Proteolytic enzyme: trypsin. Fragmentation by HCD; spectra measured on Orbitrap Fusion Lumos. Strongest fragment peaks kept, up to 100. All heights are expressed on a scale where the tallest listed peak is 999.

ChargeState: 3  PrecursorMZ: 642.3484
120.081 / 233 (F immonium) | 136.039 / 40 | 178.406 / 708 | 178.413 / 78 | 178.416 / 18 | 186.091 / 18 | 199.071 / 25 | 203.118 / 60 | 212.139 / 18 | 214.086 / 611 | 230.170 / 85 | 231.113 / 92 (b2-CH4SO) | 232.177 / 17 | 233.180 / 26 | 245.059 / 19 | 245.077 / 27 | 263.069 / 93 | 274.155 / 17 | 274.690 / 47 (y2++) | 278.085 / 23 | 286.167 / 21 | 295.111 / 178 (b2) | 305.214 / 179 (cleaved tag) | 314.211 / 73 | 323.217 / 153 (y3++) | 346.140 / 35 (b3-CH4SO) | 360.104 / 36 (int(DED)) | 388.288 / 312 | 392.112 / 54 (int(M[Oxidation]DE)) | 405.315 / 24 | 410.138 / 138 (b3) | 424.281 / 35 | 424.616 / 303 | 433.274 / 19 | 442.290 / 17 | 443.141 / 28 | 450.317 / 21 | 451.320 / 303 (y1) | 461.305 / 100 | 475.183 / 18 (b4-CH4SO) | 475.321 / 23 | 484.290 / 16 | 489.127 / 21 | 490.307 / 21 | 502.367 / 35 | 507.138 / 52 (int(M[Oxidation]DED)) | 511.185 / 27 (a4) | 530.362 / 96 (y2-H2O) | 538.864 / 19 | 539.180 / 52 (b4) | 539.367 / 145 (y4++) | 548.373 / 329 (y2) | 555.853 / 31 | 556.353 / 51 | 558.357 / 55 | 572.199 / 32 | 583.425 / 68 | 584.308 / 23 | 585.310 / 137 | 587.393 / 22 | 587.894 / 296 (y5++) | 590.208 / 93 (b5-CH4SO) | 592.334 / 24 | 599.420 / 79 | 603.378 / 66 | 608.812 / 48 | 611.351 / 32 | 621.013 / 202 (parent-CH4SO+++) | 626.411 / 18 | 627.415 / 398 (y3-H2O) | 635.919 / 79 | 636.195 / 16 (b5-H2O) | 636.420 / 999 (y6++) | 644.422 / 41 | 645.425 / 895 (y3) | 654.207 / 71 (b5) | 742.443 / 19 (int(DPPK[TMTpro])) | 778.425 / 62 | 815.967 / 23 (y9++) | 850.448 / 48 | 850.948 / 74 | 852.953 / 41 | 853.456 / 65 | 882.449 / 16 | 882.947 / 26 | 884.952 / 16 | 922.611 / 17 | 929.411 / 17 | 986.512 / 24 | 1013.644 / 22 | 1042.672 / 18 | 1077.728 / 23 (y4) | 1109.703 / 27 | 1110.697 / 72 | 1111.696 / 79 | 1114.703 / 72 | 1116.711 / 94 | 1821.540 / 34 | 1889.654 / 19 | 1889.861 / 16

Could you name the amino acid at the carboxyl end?
K = lysine.

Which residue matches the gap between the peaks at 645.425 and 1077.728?
The match is lysine (K) with a TMTpro tag: gap 432.303, residue mass 432.302.

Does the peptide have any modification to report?
Yes, this peptide carries oxidation on M2, a TMTpro tag on K8 and a TMTpro tag on K11.

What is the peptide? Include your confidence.
1. FM[Oxidation]DEDPPK[TMTpro]PPK[TMTpro] - 0.99

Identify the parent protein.
Histone-lysine N-methyltransferase 2B (KMT2B, Q9UMN6), residues 546 to 556.

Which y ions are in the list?
y1, y2, y3, y4, y5, y6 and y9.

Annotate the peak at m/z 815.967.
m/z 815.967 is y9++: the last 9 residues (DEDPPKPPK), charge 2+.

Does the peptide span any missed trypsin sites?
None were missed.